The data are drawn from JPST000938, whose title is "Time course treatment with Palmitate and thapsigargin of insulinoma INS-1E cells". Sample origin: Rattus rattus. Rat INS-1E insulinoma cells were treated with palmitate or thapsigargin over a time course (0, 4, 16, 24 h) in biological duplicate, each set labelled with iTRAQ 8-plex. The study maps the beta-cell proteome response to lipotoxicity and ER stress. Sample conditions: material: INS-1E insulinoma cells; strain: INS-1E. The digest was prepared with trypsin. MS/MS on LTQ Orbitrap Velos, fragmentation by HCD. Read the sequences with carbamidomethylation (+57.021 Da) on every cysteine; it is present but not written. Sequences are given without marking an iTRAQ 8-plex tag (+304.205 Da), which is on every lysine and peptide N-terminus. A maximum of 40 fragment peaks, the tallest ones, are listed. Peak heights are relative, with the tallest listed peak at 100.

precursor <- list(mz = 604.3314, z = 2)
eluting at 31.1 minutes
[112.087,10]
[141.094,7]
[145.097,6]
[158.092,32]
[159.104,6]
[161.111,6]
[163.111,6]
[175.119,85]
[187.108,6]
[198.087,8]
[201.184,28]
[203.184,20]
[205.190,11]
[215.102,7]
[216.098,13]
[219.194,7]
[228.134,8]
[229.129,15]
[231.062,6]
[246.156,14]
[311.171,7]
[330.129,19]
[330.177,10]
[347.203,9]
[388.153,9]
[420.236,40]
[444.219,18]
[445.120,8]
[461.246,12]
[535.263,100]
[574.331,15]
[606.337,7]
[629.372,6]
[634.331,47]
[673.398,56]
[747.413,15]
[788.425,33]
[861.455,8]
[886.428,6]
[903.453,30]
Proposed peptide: DDVLNTAR
How sure: very strong
Other possibilities: none close
Modified residues: only the fixed ones; Molecular formula: C43[13C]7H86N15[15N]O18; Mass error: -2.4 ppm; Bonds covered: 7 of 7; Protein match: Trimethyllysine dioxygenase, mitochondrial (Tmlhe, Q91ZW6); Observed mass: 1206.648 Da
Fragment assignments:
y1 +R 175.119
y2 +A 246.156
y3 +T 347.203
y4 +N 461.246
y5 +L 574.331
y6 +V 673.398
y7 +D 788.425
b1 +D 420.236
b2 +D 535.263
b3 +V 634.331
b4 +L 747.413
b5 +N 861.455
y1-17 158.092
y2-17 229.129
y3-17 330.177
y4-17 444.219
a3 606.337
DV-28 internal 187.108
NT-18 internal 198.087
DV internal 215.102
NT internal 216.098
LN internal 228.134
immonium R-17 112.087